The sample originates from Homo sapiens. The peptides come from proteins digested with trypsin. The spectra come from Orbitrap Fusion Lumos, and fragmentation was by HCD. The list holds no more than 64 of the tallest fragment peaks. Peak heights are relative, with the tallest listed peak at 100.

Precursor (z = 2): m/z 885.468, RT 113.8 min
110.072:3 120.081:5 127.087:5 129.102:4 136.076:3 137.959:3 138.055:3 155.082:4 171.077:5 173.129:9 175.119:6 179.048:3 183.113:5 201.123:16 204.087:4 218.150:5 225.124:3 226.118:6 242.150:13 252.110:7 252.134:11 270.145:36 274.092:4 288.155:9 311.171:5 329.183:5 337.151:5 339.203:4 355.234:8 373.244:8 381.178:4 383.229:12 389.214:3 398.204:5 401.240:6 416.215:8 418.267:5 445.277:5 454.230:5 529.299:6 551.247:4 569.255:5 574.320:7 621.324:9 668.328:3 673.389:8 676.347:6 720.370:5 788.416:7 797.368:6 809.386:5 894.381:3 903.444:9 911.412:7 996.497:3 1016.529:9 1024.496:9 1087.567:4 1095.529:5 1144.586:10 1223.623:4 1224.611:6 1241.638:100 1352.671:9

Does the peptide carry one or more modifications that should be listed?
No modifications to list.

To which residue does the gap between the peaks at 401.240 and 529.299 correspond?
Spacing 128.059 -> glutamine (Q), residue mass 128.059.

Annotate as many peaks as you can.
218.150: y2 +AK, 445.277: y4 +NL, 574.320: y5 +E, 673.389: y6 +V, 788.416: y7 +D, 903.444: y8 +D, 1016.529: y9 +L, 1087.567: y10 +A, 1144.586: y11 +G, 1241.638: y12 +P, 621.324: y12^2, 201.123: b2 +LS, 288.155: b3 +S, 401.240: b4 +L, 529.299: b5 +Q, 129.102: y1-18, 1223.623: y12-18, 1224.611: y12-17, 1352.671: y13-17, 676.347: y13-18^2, 183.113: b2-18, 270.145: b3-18, 383.229: b4-18, 173.129: a2, 373.244: a4, 127.087: internal-PG-28, 155.082: internal-PG, 226.118: internal-QP, 242.150: internal-LQ, 311.171: internal-SLQ-18, 329.183: internal-SLQ, 339.203: internal-LQP, 416.215: internal-SSLQ, 454.230: internal-PGALD, 569.255: internal-PGALDD

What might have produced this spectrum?
LSSLQPGALDDVENLAK [very strong, 99%]

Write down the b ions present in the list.
b2, b3, b4 and b5.